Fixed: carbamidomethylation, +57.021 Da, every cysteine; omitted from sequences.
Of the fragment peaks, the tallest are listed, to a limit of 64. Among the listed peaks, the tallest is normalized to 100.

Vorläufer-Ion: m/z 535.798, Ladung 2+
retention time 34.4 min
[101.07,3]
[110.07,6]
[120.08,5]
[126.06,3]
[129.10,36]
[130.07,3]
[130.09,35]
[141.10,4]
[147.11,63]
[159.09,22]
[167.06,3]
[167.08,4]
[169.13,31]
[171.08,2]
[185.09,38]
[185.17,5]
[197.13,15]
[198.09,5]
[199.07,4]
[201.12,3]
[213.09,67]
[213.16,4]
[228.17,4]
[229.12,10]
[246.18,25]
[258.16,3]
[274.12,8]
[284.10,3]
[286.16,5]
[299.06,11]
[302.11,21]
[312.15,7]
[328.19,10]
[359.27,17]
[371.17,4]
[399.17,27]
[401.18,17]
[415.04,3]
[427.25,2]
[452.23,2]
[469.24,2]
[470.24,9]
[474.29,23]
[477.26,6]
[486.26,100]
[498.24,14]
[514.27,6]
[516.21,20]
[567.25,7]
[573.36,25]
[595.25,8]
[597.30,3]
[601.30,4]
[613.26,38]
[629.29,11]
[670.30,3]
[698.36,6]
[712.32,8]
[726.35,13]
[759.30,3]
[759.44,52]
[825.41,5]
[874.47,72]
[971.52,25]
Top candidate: VPDWVDIVK
Posterior probability: 99%
Modifications: none
Calculated monoisotopic mass: 1069.5808 Da
Bonds covered: 8 of 8
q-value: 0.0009
Observed mass: 1069.581 Da
Interpreted peaks: 129.10 y1-H2O, 130.09 y1-NH3, 147.11 y1, 159.09 imm W, 169.13 a2, 185.09 internal-PD-CO, 185.17 internal-IV-CO, 197.13 b2, 201.12 internal-DI-CO, 213.09 internal-PD, 213.16 internal-IV, 228.17 y2-H2O, 229.12 internal-DI, 246.18 y2, 258.16 internal-WV-CO, 274.12 internal-DW-CO, 286.16 internal-WV, 302.11 internal-DW, 312.15 b3, 328.19 internal-VDI, 359.27 y3, 399.17 internal-PDW, 401.18 internal-DWV, 427.25 internal-VDIV, 470.24 a4, 474.29 y4, 477.26 y8-H2O++, 486.26 y8++, 498.24 b4, 514.27 internal-WVDI, 516.21 internal-DWVD, 573.36 y5, 597.30 b5, 613.26 internal-PDWVD, 712.32 b6, 726.35 internal-PDWVDI, 759.44 y6, 825.41 b7, 874.47 y7, 971.52 y8

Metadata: The sample was digested using trypsin. The experiment used Q Exactive HF as its mass spectrometer.